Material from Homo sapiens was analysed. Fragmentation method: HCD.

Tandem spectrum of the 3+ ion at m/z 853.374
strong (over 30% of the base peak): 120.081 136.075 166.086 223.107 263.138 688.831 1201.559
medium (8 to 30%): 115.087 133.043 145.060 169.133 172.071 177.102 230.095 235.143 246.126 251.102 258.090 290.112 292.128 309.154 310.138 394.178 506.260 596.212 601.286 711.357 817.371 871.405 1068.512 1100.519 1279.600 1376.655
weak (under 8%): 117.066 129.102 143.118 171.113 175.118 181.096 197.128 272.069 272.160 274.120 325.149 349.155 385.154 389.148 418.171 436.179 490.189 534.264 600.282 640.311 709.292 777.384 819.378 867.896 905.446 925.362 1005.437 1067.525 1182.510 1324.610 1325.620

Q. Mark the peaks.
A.
- y_1 +F, 166.086
- y_2 +G, 223.107
- y_3 +S, 310.138
- y_5 +PV, 506.260
- y_7 +RD, 777.384
- y_8 +Q, 905.446
- y_9 +Y, 1068.512
- y_11 +PN, 1279.600
- y_11++, 640.311
- y_12 +P, 1376.655
- y_12++, 688.831
- y_14++ +PC(+57.02), 817.371
- y_15++ +T, 867.896
- b_2 +GS, 145.060
- b_4 +YQ, 436.179
- b_5 +C(+57.02), 596.212
- b_6 +I, 709.292
- b_8 +DT, 925.362
- y_3-H2O, 292.128
- b_3-H2O, 290.112
- b_4-H2O, 418.171
- a_2, 117.066
- internal PV-CO, 169.133
- internal PV, 197.128
- internal PC(+57.02)-CO, 230.095
- internal C(+57.02)I-CO, 246.126
- internal SY, 251.102
- internal PC(+57.02), 258.090
- internal C(+57.02)I, 274.120
- internal PPN, 309.154
- internal C(+57.02)ID, 389.148
- Imm-F, 120.081
- Imm-C(cam), 133.043
- Imm-Y, 136.075

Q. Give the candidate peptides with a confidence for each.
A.
1. GSYQC(+57.02)IDTPC(+57.02)PPNYQRDPVSGF | 99%

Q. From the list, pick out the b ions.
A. b2, b4, b5, b6 and b8.

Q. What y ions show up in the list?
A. y1, y2, y3, y5, y7, y8, y9, y11, y12, y14 and y15.

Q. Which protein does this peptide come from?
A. Hemicentin-1 (HMCN1, Q96RW7), residues 5494 to 5515.

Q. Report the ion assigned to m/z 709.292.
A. mz=709.292; ion=b_6; description=the first 6 residues (GSYQCI), charge 1+